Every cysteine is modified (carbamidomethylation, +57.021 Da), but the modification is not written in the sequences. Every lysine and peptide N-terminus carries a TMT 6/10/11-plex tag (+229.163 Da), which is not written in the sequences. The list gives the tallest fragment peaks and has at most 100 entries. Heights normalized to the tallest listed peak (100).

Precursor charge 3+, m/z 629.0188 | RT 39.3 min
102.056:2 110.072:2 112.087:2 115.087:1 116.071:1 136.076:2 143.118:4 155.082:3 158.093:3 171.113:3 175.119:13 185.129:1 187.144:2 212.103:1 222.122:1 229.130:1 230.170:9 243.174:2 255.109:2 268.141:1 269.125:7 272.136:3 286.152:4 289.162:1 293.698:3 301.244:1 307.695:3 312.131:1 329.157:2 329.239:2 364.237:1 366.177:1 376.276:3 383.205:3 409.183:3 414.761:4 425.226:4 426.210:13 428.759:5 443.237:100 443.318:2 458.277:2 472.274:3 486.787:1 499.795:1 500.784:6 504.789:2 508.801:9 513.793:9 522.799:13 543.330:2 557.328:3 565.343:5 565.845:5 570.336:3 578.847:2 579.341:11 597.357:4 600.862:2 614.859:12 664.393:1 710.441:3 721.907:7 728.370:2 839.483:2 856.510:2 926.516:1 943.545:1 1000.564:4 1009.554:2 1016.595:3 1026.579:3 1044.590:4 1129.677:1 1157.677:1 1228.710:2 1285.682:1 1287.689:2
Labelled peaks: imm E (102.06) | imm R-NH3 (112.09) | internal AV-CO (143.12) | internal PG (155.08) | y1-NH3 (158.09) | internal AV (171.11) | y1 (175.12) | internal IA (185.13) | y4++ (222.12) | cleaved tag (230.17) | b2++ (243.17) | internal RE-H2O (268.14) | internal PGN (269.13) | y2-NH3 (272.14) | internal RE (286.15) | y2 (289.16) | a1 (301.24) | b3++ (307.70) | y3-NH3 (329.16) | b1 (329.24) | b4++ (364.24) | y4-H2O (425.23) | y4-NH3 (426.21) | b5++ (428.76) | y4 (443.24) | b6++ (472.27) | b7-H2O++ (513.79) | b7++ (522.80) | b8-H2O++ (570.34) | b8++ (579.34) | b3-NH3 (597.36) | b9++ (614.86) | b10++ (664.39) | b4-NH3 (710.44) | b11++ (721.91) | y7 (728.37) | b5-NH3 (839.48) | b5 (856.51) | b6-NH3 (926.52) | b6 (943.55) | a7 (1016.60) | b7-H2O (1026.58) | b7 (1044.59) | a8 (1129.68) | b8 (1157.68) | b9 (1228.71)
Sequence: VRELESTIAVDPGNR
Certainty: 0.99
Modified residues: only the fixed ones | Molecular formula: C77[13C]4H138N23[15N]O27 | Theoretical neutral mass: 1884.0268 Da | Cleavages seen: 13 of 14 | Protein: D-glutamate cyclase, mitochondrial (Dglucy, Q8BH86) | Location: 296-310 | Residues whose order the peaks leave open: P12-G13

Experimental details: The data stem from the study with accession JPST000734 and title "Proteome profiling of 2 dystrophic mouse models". In terms of species, the sample is from Mus musculus. Conditions of this sample: strain: C57BL/6 background; material: tibialis anterior muscle; health: mixed: healthy and Duchenne muscular dystrophy models; time: 80 weeks of age; multiplexed genotypes: wild type, mdx, mdx52 (3 mice each); fraction: IEF fraction 54. enzyme=trypsin. MS instrument: Q Exactive | fragmentation: HCD.